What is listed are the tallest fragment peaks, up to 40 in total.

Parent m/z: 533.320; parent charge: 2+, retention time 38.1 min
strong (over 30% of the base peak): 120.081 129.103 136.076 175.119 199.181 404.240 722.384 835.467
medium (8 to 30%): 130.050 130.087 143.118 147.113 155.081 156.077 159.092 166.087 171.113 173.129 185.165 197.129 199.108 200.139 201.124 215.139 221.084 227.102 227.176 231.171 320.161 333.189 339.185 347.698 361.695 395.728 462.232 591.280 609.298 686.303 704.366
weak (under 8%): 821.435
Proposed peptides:
1) HKDIDILIV (confidence 50%)
Interpreted peaks: b6 (722.384), b7 (835.467), b6^2 (361.695), y2 (231.171), b5 (609.298), b6-H2O (704.366)

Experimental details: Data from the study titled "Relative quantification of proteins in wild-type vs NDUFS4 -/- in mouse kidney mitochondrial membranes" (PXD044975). The material is from Mus musculus. Sample details: material: kidney mitochondrial membranes; genotype: Ndufs4 knockout (-/-); health: Leigh syndrome model; time: age 4-5 weeks. Digestion of the proteins employed trypsin. Run on Q Exactive HF, fragmented with HCD.